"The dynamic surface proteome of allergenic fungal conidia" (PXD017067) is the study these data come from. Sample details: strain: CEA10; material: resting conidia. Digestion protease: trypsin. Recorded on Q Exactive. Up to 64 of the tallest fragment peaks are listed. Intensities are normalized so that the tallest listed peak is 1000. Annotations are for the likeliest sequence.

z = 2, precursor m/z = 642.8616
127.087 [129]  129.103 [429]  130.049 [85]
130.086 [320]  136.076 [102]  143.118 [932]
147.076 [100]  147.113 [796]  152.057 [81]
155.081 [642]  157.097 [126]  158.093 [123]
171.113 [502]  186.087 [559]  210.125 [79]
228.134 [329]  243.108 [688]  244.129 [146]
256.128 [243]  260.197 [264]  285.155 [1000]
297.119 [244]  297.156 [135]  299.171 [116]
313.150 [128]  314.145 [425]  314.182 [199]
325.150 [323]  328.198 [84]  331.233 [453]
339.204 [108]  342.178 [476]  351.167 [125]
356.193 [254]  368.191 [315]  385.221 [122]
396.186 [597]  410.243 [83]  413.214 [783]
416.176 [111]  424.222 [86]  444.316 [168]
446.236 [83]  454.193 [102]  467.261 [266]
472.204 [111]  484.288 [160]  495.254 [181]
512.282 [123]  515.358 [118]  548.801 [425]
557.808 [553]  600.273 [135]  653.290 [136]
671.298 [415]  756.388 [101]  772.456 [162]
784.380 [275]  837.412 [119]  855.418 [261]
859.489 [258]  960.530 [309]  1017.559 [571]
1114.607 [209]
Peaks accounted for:
m/z 147.113: y1 +K
m/z 260.197: y2 +I
m/z 331.233: y3 +A
m/z 444.316: y4 +I
m/z 515.358: y5 +A
m/z 772.456: y7 +EQ
m/z 859.489: y8 +S
m/z 960.530: y9 +T
m/z 1017.559: y10 +G
m/z 1114.607: y11 +P
m/z 557.808: y11²⁺
m/z 171.113: b2 +AV
m/z 129.103: y1-H2O
m/z 130.086: y1-NH3
m/z 548.801: y11-H2O²⁺
m/z 495.254: b6-H2O
m/z 143.118: a2
m/z 256.128: internal-PGT
m/z 416.176: internal-SEQA
m/z 472.204: internal-PGTSE
Peptide: AVPGTSEQAIAIK
Certainty: high, 99%
Modified residues: none
Formula: C56H97N15O19
Mass error: +0.1 ppm
Intensity explained: 39%
Observed mass: 1283.709 Da
Order not shown by the fragments: A1-V2, E7-Q8